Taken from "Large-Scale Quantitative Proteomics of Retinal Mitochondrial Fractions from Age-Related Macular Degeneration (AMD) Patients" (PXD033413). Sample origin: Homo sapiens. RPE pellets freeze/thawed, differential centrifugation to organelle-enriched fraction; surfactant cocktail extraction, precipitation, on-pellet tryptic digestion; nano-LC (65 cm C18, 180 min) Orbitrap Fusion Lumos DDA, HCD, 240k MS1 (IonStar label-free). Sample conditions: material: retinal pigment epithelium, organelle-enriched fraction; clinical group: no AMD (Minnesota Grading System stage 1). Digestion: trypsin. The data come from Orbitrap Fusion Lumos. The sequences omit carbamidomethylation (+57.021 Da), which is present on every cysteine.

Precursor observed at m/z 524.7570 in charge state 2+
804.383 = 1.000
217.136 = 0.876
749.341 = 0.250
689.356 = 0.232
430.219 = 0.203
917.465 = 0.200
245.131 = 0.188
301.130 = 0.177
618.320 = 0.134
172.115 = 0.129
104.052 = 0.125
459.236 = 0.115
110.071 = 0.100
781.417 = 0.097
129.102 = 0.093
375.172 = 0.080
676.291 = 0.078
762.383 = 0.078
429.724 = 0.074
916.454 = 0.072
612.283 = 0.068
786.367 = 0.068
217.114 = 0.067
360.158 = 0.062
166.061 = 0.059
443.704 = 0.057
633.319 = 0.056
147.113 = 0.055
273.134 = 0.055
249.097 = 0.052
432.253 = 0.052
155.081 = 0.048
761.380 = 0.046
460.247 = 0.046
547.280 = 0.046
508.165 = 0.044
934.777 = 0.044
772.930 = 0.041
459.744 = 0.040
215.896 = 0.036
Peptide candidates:
  MIDAADREK 0.99
Molecular formula: C42H73N13O16S
Calculated monoisotopic mass: 1047.5019 Da
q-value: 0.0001
Protein: ADP-ribosylation factor-like protein 8B (ARL8B, Q9NVJ2)
Protein's organism: Homo sapiens
Specificity: one end was not made by the enzyme
Residues whose order the peaks leave open: R7-E8
Ions assigned: y1 at 147.113, y3 at 432.253, y4 at 547.280, y5 at 618.320, y6 at 689.356, y7 at 804.383, y8 at 917.465, y8^2+ at 459.236, b2 at 245.131, b3 at 360.158, y1-H2O at 129.102, y7-H2O at 786.367, a2 at 217.136, M immonium at 104.052